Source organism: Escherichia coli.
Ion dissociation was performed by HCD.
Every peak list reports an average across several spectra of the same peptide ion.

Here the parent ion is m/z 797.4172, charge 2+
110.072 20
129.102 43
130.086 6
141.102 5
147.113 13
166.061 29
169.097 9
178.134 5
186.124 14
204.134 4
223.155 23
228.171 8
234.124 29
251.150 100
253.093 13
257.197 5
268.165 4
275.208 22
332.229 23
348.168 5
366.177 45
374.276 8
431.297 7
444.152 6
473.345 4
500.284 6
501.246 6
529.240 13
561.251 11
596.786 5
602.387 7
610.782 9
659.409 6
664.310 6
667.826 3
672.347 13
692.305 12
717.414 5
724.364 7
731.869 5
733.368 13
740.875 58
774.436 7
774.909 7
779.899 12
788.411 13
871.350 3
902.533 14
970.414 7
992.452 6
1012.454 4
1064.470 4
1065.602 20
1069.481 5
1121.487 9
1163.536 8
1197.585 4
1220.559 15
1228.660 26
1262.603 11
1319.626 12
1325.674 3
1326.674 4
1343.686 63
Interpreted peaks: 147.113 [y1+ +K] | 275.208 [y2+ +K] | 374.276 [y3+ +V] | 473.345 [y4+ +V] | 602.387 [y5+ +E] | 717.414 [y6+ +D] | 902.533 [y7+ +K[+57.0215]] | 1065.602 [y8+ +Y] | 1228.660 [y9+ +Y] | 1343.686 [y10+ +D] | 672.347 [y10++] | 740.875 [y11++ +H] | 251.150 [b2+ +LH] | 366.177 [b3+ +D] | 529.240 [b4+ +Y] | 692.305 [b5+ +Y] | 992.452 [b7+ +K[+57.0215]D] | 1121.487 [b8+ +E] | 561.251 [b8++] | 1220.559 [b9+ +V] | 610.782 [b9++] | 1319.626 [b10+ +V] | 724.364 [b11++ +K] | 129.102 [y1-H2O+] | 130.086 [y1-NH3+] | 257.197 [y2-H2O+] | 1325.674 [y10-H2O+] | 731.869 [y11-H2O++] | 348.168 [b3-H2O+] | 223.155 [a2+] | 501.246 [a4+] | 664.310 [a5+] | 788.411 [prec-H2O++] | 228.171 [int VK] | 253.093 [int HD] | 110.072 [imm. H] | 1326.674 [y10-H2O+ isotope]
Likeliest peptide: LHDYYK[+57.0215]DEVVKK
Match confidence: toss-up, 60%
Alternatives: LHDYYKD[+57.0215]EVVKK, long shot, 30%; LHDYYKDE[+57.0215]VVKK, long shot, 5%
The site of the modification is ambiguous.
Taxon: Escherichia coli